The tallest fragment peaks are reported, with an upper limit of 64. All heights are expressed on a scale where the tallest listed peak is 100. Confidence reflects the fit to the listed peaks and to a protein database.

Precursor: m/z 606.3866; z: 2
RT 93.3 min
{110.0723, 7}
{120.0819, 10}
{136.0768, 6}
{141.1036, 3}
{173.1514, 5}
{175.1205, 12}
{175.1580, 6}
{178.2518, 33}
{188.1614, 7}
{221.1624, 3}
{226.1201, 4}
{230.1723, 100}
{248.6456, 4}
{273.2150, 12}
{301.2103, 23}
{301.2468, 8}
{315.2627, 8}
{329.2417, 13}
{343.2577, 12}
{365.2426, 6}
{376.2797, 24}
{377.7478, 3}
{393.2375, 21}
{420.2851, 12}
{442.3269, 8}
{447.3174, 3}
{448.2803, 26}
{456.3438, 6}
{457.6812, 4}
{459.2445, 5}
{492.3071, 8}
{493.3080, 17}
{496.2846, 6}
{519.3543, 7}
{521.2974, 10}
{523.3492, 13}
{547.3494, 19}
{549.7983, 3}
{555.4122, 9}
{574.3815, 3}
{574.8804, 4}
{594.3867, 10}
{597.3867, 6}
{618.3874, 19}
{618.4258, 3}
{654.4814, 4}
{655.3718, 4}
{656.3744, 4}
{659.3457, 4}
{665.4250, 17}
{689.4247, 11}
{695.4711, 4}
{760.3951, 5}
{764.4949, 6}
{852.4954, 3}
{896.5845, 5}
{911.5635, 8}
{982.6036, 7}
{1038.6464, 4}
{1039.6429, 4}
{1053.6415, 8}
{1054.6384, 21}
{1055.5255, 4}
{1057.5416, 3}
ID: (tmt)-AFVAAFK(tmt) (confidence 99%)
Mods: a TMT 6/10/11-plex tag on the N-terminus and a TMT 6/10/11-plex tag on K7
Calculated monoisotopic mass: 1210.7480 Da
Precursor mass error: +8.8 ppm
Matched intensity: 49%
Bond coverage: 6 of 6
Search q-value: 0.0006
Protein match: Transcriptional regulator, AraC family (Dhaf_3480, B8FQ37)
Species: Desulfitobacterium hafniense
Peaks accounted for: [(120.0819, "immonium F"), (230.1723, "whole tag"), (273.2150, "a(1)"), (301.2103, "b(1)"), (376.2797, "y(1)"), (420.2851, "a(2)"), (448.2803, "b(2)"), (519.3543, "a(3)"), (523.3492, "y(2)"), (547.3494, "b(3)"), (594.3867, "y(3)"), (597.3867, "p-H2O 2+"), (618.3874, "b(4)"), (665.4250, "y(4)"), (689.4247, "b(5)"), (764.4949, "y(5)"), (911.5635, "y(6)")]

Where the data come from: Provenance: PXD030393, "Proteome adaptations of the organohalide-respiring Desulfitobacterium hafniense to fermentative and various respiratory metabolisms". The sample originates from Desulfitobacterium hafniense DCB-2. Recorded for this sample: strain: DCB-2; material: cells; extract: OFF-Gel peptide fraction; fraction: 12. Peptides were generated by digestion with trypsin. The fragmentation method was HCD, and the measurements were made on Orbitrap Fusion Lumos.